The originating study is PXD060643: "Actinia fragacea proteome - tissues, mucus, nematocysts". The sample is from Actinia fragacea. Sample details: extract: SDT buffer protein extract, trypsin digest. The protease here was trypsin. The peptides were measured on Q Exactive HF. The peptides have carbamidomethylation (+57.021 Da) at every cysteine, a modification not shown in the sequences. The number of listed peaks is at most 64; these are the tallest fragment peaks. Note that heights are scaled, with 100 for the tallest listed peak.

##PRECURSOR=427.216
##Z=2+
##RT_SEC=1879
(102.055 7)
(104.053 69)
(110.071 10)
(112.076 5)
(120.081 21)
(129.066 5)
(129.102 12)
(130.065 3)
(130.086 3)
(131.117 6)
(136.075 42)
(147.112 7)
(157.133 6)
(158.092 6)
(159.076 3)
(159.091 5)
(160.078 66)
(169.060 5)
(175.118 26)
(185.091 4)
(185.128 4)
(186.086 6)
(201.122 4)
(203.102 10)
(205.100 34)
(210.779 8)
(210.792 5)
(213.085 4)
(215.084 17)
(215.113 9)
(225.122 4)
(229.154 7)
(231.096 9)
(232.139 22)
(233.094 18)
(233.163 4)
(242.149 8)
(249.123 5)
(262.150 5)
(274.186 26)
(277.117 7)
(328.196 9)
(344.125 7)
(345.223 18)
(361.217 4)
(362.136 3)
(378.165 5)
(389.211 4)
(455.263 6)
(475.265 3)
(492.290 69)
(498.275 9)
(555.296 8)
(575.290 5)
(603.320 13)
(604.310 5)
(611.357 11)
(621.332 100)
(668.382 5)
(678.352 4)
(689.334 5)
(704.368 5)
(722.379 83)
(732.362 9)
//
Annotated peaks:
ion	m/z
y1	175.12
y2	232.14
y3	345.22
y4	492.29
y5	621.33
y6	722.38
b2	233.09
b3	362.14
y1-NH3	158.09
y2-NH3	215.11
y3-NH3	328.20
y4-NH3	475.27
y5-H2O	603.32
y5-NH3	604.31
y6-H2O	704.37
b2-H2O	215.08
b3-H2O	344.13
a2	205.10
TE-CO internal	203.10
TE-H2O internal	213.09
TE internal	231.10
EF-CO internal	249.12
EF internal	277.12
TEF internal	378.17
imm E	102.06
imm M	104.05
imm F	120.08
First choice: MTEFLGR (99%)
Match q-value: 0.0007 | From protein: Uncharacterized protein LOC116302554 (LOC116302554, A0A6P8IME2) | Position in protein: 305-311 | Observed mass: 852.417 Da